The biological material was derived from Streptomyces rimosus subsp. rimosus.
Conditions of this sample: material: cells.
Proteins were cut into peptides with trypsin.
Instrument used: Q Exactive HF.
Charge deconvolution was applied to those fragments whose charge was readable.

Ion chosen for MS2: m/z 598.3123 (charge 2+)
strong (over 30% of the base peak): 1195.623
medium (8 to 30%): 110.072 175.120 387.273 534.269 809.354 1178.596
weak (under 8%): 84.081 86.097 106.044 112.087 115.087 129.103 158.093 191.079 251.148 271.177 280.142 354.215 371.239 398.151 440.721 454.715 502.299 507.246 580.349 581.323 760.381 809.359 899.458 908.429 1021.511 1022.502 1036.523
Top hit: AAHREEDVLR, probability 99%
Precursor mass error: -0.4 ppm
Intensity explained: 73%
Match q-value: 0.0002
Protein match: Gas vesicle synthesis protein GvpL/GvpF (SRIMR7_32510, A0ABY3ZAT2)
Species: Streptomyces rimosus
Order taken from the database: A1-H3
Interpreted peaks: 86.10 is Imm-L/I | 110.07 is Imm-H | 112.09 is Imm-R-NH3 | 115.09 is a2 | 158.09 is y1-NH3 | 175.12 is y1 | 271.18 is y2-NH3 | 280.14 is b3 | 387.27 is y3 | 454.72 is b8 2+ | 502.30 is y4 | 760.38 is y6 | 809.35 is b7 | 899.46 is y7-NH3 | 908.43 is b8 | 1021.51 is b9 | 1036.52 is y8-NH3 | 1195.62 is p